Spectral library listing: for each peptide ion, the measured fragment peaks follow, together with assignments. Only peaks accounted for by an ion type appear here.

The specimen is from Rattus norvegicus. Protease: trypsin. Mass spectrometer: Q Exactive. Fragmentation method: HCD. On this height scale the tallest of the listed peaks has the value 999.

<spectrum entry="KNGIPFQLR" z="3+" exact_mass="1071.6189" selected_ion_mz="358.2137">
<mzs>158.092 172.071 175.119 217.133 226.119 245.128 271.176 276.135 282.158 283.140 285.156 288.202 300.166 330.695 373.186 382.210 385.257 395.240 396.224 398.253 399.234 413.249 416.261 482.307 510.301 546.300 563.329 660.382</mzs>
<intensities>206 77 613 240 119 84 143 77 91 135 133 524 217 105 80 98 214 150 434 75 288 634 999 196 222 126 745 388</intensities>
<label>"y_1-NH3" "int. NG" "y_1" "int. PF-CO" "b_2-NH3" "int. PF" "y_2-NH3" "int. FQ" "b_3-H2O" "b_3-NH3" "int. NGI" "y_2" "b_3" "y_5 2+" "int. PFQ" "int. NGIP" "a_4" "b_4-H2O" "b_4-NH3" "y_3-H2O" "y_3-NH3" "b_4" "y_3" "a_5" "b_5" "y_4-NH3" "y_4" "y_5"</label>
</spectrum>
How sure: 99%

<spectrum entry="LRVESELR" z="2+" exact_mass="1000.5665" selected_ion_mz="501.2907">
<mzs>157.109 158.093 175.119 253.166 270.192 271.174 288.203 352.235 369.262 436.236 444.749 470.309 492.289 492.779 498.306 504.276 567.320 585.332 633.320 686.382 696.368 697.353 714.377 732.388 799.464 827.463 871.459</mzs>
<intensities>22 189 587 384 94 95 999 39 23 59 42 28 33 77 98 138 27 69 136 248 50 23 806 415 85 182 102</intensities>
<label>"y_1-H2O" "y_1-NH3" "y_1" "b_2-NH3" "b_2" "y_2-NH3" "y_2" "b_3-NH3" "b_3" "y_7-NH3 2+" "y_7 2+" "a_4" "prec-H2O 2+" "prec-NH3 2+" "b_4" "y_4" "b_5-H2O" "b_5" "y_5" "a_6" "b_6-H2O" "b_6-NH3" "b_6" "y_6" "a_7" "b_7" "y_7-NH3"</label>
</spectrum>
How sure: 99%